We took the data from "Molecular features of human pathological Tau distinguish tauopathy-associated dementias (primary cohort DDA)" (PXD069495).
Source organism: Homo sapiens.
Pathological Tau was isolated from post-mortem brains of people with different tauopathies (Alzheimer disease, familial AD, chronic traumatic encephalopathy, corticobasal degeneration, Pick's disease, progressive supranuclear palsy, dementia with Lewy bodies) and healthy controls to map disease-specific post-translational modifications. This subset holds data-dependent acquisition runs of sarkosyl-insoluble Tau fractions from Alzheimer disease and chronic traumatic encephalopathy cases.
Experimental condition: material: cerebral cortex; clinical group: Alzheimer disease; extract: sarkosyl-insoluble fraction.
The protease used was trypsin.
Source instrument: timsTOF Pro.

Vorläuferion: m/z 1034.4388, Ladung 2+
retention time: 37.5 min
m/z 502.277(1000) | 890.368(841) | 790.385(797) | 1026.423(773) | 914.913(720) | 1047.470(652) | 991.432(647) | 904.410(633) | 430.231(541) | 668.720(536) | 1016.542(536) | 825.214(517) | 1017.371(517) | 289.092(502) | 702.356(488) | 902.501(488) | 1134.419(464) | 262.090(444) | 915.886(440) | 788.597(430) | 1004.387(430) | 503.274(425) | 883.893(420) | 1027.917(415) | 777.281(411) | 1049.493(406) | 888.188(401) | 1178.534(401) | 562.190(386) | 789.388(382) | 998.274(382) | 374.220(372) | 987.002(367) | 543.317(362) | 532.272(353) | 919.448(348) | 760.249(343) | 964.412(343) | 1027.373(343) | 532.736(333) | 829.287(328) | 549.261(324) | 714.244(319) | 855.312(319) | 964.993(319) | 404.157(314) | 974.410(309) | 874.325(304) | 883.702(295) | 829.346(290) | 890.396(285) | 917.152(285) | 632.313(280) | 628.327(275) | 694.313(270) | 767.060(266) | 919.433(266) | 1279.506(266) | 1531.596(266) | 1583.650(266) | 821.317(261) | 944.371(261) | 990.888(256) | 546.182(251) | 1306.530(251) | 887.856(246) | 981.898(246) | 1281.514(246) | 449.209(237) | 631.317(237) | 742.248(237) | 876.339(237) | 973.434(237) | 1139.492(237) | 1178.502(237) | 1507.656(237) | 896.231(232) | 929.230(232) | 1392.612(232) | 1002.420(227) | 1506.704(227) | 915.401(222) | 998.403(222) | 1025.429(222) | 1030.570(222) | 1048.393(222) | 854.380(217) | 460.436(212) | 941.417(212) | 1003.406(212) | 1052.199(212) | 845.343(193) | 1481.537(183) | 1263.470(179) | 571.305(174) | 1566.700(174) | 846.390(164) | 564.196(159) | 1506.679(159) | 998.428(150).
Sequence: SC(+71.04)GDQNTLMEESAEQAQR
Probability: 0.99
Runners-up: -
Molecular formula: C79H130N26O35S2
Calculated monoisotopic mass: 2066.8633 Da
Precursor error: -0.1 ppm
Explained intensity: 21%
Bond coverage: 10 of 17
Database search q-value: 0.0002
Species: Homo sapiens
Annotated peaks: 262.090 b2, 374.220 y3, 502.277 y4, 562.190 b5, 631.317 y5, 702.356 y6, 760.249 b7-NH3, 777.281 b7, 789.388 y7, 890.368 b8, 1003.406 b9-H2O, 1004.387 b9-NH3, 1025.429 parent-H2O 2+, 1047.470 y9, 1178.502 y10, 1279.506 b11, 1506.679 y13